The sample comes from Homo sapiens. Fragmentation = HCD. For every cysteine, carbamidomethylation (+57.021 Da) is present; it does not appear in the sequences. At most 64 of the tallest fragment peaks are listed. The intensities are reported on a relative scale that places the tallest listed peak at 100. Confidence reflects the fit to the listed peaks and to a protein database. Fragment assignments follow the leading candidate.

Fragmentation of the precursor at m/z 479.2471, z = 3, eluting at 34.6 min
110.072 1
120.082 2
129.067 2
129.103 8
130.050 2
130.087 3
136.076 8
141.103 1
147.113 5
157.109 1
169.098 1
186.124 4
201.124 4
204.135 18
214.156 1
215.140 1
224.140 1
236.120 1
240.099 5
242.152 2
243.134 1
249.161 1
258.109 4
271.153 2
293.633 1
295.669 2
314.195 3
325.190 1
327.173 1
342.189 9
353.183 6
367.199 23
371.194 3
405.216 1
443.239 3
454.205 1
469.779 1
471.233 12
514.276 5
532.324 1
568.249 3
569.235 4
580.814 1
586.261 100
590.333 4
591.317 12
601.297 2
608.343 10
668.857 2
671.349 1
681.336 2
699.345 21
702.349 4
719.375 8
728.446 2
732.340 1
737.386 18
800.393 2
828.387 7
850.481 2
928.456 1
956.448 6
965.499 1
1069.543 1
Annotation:
y1: 147.113
y2: 204.135
y3: 367.199
y5: 608.343
y6: 737.386
y8: 965.499
b2: 271.153
b3: 342.189
b4: 471.233
b4 2+: 236.120
b5: 586.261
b5 2+: 293.633
b6: 699.345
b7: 828.387
b8: 956.448
y1-H2O: 129.103
y1-NH3: 130.087
y2-H2O: 186.124
y5-NH3: 591.317
y6-H2O: 719.375
b4-NH3: 454.205
b5-H2O: 568.249
b5-NH3: 569.235
b6-H2O: 681.336
a3: 314.195
a4: 443.239
a6: 671.349
a7: 800.393
a8: 928.456
QL-CO internal: 214.156
IE-CO internal: 215.140
EQ-H2O internal: 240.099
QL internal: 242.152
IE internal: 243.134
EQ internal: 258.109
IEQ-H2O internal: 353.183
IEQ internal: 371.194
QLY internal: 405.216
imm. Y: 136.076
Proposed peptide: RNAEDIEQLYGK (99%)
PTMs: none; Chemical formula: C61H98N18O22; Theoretical neutral mass: 1434.7103 Da; Mass error: +6.4 ppm; Intensity explained: 87%; Bonds covered: 10 of 11; Taxon: Homo sapiens; Observed mass: 1434.719 Da; Order not fixed by the main ion series: R1-N2